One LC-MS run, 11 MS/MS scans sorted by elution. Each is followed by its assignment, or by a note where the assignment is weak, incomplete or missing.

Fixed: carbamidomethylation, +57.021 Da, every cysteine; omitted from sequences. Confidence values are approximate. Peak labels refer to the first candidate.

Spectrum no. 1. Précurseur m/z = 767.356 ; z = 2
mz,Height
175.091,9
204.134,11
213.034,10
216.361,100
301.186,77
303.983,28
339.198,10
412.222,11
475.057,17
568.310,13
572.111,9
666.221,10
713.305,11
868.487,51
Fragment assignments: 204.134 (y2+ +GK); 301.186 (y3+ +P); 868.487 (y8+); 666.221 (b7+); 412.222 (y4-NH3+); 175.091 (a2+); 568.310 (int(PQITQ))
Peptide: MADSGGM(ox)PQITQPGK
Probability: 30%
Other candidates: M(ox)ADSGGMPQITQPGK, probability 30%
Same sequence; the site is what is uncertain.

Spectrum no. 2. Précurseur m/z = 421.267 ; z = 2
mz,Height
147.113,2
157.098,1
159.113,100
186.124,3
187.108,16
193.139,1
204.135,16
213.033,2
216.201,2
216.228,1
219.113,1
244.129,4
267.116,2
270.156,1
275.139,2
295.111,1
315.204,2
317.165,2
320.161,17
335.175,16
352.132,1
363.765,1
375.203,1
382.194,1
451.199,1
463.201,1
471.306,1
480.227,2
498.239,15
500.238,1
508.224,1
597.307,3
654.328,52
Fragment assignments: 471.306 (y4+)
Peptide: VATVAKPR
Probability: 60%
Apparently also in the isolation window: SVGVYMGK [z=2] - 147.113 (y1+); 187.108 (b2+); 204.135 (y2+); 244.129 (b3+); 335.175 (y3+); 498.239 (y4+); 597.307 (y5+); 654.328 (y6+)

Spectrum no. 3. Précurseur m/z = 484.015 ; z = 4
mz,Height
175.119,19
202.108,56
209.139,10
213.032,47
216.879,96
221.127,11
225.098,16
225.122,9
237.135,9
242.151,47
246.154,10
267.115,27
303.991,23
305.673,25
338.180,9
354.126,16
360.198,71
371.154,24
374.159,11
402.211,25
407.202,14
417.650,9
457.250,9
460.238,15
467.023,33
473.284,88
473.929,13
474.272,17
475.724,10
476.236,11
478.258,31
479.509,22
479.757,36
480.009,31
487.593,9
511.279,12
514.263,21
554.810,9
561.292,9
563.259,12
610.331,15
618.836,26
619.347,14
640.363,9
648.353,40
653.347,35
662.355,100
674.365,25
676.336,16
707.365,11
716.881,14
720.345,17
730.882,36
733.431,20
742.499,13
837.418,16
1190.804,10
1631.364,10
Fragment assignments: 175.119 (y1+ +R); 246.154 (y2+ +A); 360.198 (y3+ +N); 473.284 (y4+ +I); 610.331 (y5+ +H); 305.673 (y5++); 511.279 (y10++); 473.929 (y13+++ +IER); 514.263 (b4+); 554.810 (b9++); 618.836 (b11++ +AG); 662.355 (b12++ +S); 730.882 (b13++ +H); 487.593 (b13+++); 653.347 (b12-H2O++); 479.509 (parent-H2O++++); 479.757 (parent-NH3++++); 338.180 (int(SHI)); 480.009 (parent-NH3++++ 13C)
Peptide: RDLEIERPVAGSHINAR
Probability: 99%
Cleavages seen: 9 of 16
From protein: Protein NDRG1a isoform X1 (ndrg1a, A0AC58HZ95)
Taxon: Danio rerio

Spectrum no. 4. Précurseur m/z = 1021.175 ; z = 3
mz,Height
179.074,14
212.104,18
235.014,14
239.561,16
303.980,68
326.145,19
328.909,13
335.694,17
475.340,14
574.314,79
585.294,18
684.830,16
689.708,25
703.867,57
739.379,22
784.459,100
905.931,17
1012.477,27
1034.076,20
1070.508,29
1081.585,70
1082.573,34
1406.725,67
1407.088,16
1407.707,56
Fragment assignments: 574.314 (y6+); 784.459 (y8+ +PL); 1081.585 (y11+ +PAE); 1406.725 (y14+ +PNN); 703.867 (y14++); 739.379 (y15++ +A); 1070.508 (b12+); 335.694 (y7-NH3++); 212.104 (int(PN)); 326.145 (int(PNN))
Peptide: ASGVAETQSPAAVQASEAPNNPAEPLPASTAK
Probability: 60%

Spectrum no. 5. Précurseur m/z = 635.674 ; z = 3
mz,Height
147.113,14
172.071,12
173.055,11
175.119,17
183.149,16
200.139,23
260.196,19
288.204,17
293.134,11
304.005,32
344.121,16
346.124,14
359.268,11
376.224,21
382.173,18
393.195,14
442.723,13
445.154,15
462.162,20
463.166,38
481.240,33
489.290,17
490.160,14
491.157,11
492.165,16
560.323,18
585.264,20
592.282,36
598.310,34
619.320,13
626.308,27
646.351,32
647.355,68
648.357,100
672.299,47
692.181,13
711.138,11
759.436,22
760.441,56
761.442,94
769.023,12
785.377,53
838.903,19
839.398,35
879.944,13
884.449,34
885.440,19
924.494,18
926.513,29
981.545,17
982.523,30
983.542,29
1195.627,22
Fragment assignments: 147.113 (y1+ +K); 585.264 (y5+); 293.134 (y5++); 672.299 (y6+ +S); 785.377 (y7+ +I); 393.195 (y7++); 884.449 (y8+ +V); 442.723 (y8++); 1195.627 (y11+ +PTI); 598.310 (y11++); 382.173 (b4+); 481.240 (b5+ +V); 879.944 (b17++)
Peptide: (pyro)-QVGNVTKPTIVISHEGDK
Probability: 90%
Cleavages seen: 8 of 17
From protein: Brain-type fatty acid-binding protein (fabp7a, Q9I8N9)
Taxon: Danio rerio

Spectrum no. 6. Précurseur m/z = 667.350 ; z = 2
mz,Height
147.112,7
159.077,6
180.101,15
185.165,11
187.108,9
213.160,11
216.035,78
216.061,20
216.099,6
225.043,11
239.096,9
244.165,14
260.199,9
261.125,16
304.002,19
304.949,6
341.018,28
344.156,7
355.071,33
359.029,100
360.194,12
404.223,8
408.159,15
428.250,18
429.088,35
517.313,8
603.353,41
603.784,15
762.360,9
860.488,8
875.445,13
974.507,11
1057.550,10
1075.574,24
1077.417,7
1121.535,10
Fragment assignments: 147.112 (y1+ +K); 762.360 (y6+); 875.445 (y7+ +L); 974.507 (y8+ +V); 1121.535 (y9+ +M(ox)); 213.160 (b2+ +IV); 360.194 (b3+ +M(ox)); 1057.550 (y9-CH4SO+); 185.165 (a2+)
Peptide: IVM(ox)VLIEDEEK
Probability: 90%
Cleavages seen: 5 of 10
From protein: Uncharacterized protein isoform X1 (epn1b, A0AC58HZ89)
Taxon: Danio rerio

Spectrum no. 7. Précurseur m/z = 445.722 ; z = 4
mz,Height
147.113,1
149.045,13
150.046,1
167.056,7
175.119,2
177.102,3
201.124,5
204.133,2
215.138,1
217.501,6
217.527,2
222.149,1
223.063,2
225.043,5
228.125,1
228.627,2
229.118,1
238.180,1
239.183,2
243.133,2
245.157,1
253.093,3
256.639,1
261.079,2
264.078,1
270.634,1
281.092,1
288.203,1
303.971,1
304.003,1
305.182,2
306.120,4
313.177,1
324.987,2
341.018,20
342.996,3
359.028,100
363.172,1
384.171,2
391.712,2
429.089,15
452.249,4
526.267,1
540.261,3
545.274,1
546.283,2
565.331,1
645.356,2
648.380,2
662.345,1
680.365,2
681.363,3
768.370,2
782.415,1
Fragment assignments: 175.119 (y1+ +R); 288.203 (y2+ +I); 546.283 (y4+ +EE); 645.356 (y5+ +V); 782.415 (y6+ +H); 391.712 (y6++); 662.345 (y11++); 177.102 (a2+)
Peptide: GFDHLEGLEHVEEIR
Probability: 90%
Cleavages seen: 6 of 14
From protein: ATP synthase subunit s, mitochondrial (dmac2l, Q7ZV27)
Taxon: Danio rerio

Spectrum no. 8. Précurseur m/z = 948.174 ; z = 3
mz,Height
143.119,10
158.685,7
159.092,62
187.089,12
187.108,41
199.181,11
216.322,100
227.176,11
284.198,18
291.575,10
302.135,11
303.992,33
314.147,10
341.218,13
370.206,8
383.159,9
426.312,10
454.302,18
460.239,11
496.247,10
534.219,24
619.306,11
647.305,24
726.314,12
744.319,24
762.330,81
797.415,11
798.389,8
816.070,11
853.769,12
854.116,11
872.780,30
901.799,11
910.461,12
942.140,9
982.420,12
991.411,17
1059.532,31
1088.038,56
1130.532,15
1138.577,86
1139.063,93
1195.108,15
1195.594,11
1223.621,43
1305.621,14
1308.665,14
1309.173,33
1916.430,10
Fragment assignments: 1059.532 (y19++); 1088.038 (y20++ +G); 1138.577 (y21++ +T); 1195.108 (y22++ +I); 1223.621 (y23++ +G); 1308.665 (y25++ +GL); 872.780 (y25+++); 227.176 (b2+ +IL); 284.198 (b3+ +G); 454.302 (b5+ +LG); 199.181 (a2+); 341.218 (int(LGLG)); 1309.173 (y25++ 13C)
Peptide: ILGLGITGPEGHVLSRPEEVEAEAVNR
Probability: 90%
Cleavages seen: 7 of 26
From protein: Dihydropyrimidinase-related protein 2 (dpysl2a, A0A8M1RM42)
Taxon: Danio rerio

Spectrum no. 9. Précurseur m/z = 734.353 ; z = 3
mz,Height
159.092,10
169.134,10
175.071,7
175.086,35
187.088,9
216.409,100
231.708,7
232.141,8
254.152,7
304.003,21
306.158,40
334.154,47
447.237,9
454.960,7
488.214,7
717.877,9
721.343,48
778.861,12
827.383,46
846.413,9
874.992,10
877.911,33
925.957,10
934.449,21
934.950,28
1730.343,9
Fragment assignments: 232.141 (y2+ +GR); 721.343 (y12++); 778.861 (y13++ +D); 827.383 (y14++ +P); 877.911 (y15++ +T); 934.449 (y16++ +I); 334.154 (b2+ +FW); 447.237 (b3+ +I); 306.158 (a2+); 159.092 (imm. W); 934.950 (y16++ 13C)
Peptide: FWITPDPYHNDDNIQIGR
Probability: 90%
Cleavages seen: 6 of 17

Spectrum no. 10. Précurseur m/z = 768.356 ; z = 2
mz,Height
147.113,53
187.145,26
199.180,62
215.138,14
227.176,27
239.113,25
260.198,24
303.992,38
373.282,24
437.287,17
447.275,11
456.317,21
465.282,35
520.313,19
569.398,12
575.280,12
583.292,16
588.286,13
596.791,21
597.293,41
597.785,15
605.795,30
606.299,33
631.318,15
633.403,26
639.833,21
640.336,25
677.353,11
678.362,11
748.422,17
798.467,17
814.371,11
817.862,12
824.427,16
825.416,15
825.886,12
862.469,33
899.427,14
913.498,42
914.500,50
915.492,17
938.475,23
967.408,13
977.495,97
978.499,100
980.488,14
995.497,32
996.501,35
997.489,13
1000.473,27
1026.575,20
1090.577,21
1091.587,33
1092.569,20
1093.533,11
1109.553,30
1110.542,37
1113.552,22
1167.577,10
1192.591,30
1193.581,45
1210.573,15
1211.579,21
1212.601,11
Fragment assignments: 899.427 (y7+); 1000.473 (y8+ +T); 1113.552 (y9+ +L)
Peptide: DSGYLTYDEFLGR
Probability: 90%
Cleavages seen: 3 of 12
From protein: RING finger protein 141 (rnf141, Q6IV56)
Taxon: Danio rerio

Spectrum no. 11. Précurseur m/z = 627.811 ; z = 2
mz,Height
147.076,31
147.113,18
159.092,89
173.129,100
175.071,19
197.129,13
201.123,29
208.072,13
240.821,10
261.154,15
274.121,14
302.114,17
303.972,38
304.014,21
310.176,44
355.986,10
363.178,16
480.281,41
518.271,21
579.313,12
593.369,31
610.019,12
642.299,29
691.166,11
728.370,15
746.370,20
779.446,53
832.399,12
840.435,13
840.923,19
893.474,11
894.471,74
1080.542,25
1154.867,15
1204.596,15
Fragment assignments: 147.113 (y1+ +K); 310.176 (y2+ +Y); 480.281 (y4+ +GI); 593.369 (y5+ +I); 779.446 (y6+ +W); 894.471 (y7+ +D); 1080.542 (y8+ +W); 175.071 (b2+ +SS); 147.076 (a2+); 274.121 (int(SW)); 302.114 (int(WD)); 159.092 (imm. W)
Peptide: SSWDWIGIYK
Probability: 99%
Cleavages seen: 7 of 9
From protein: Phosphatidylinositol 4,5-bisphosphate 5-phosphatase A (inpp5jb, A0A8M1RLT2)
Taxon: Danio rerio

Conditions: Sample species: Danio rerio. Study of the role of Bbs1/BBSome in zebrafish photoreceptor outer segment protein composition. Outer segments were mechanically isolated and sucrose-gradient enriched from adult (5 month) zygotic bbs1 mutants and wild-type sibling controls (4 pooled samples each) and analysed by label-free quantitative proteomics. Peptides were produced with trypsin as the protease. The peptide ions were fragmented by HCD; the mass spectrometer was Q Exactive HF.